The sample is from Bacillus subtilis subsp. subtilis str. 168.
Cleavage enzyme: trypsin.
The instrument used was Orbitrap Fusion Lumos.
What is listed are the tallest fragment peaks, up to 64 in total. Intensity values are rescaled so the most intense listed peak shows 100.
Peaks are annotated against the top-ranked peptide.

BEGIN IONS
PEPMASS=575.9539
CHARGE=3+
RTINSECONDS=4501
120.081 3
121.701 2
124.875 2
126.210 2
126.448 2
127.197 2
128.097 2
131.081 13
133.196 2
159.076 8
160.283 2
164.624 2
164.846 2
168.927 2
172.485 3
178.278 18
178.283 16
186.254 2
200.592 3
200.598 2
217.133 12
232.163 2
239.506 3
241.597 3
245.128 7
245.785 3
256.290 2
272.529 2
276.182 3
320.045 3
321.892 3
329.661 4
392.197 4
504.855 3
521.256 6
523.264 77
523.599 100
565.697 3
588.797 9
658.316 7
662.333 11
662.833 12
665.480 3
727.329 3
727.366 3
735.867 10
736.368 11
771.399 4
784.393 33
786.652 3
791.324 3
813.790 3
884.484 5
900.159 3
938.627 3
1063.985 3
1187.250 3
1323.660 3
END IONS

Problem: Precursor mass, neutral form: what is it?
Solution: That works out to 1724.840 Da: (m/z − 1.00728) × 3.

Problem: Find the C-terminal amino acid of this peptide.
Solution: It is lysine (K).

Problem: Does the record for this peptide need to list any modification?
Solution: Nope.

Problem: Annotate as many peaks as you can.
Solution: 521.256 y5, 658.316 y6, 329.661 y6^2+, 771.399 y7, 884.484 y8, 588.797 y10^2+, 1323.660 y11, 662.333 y11^2+, 735.867 y12^2+, 784.393 y13^2+, 523.264 y13^3+, 159.076 b2, 131.081 a2, 392.197 internal PFF, 120.081 imm F, 523.599 y13^3+ iso1, 662.833 y11^2+ iso1, 736.368 y12^2+ iso1

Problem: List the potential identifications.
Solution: SAPFFYEILHSEASK
Assignment confidence: 99%
Competing matches: -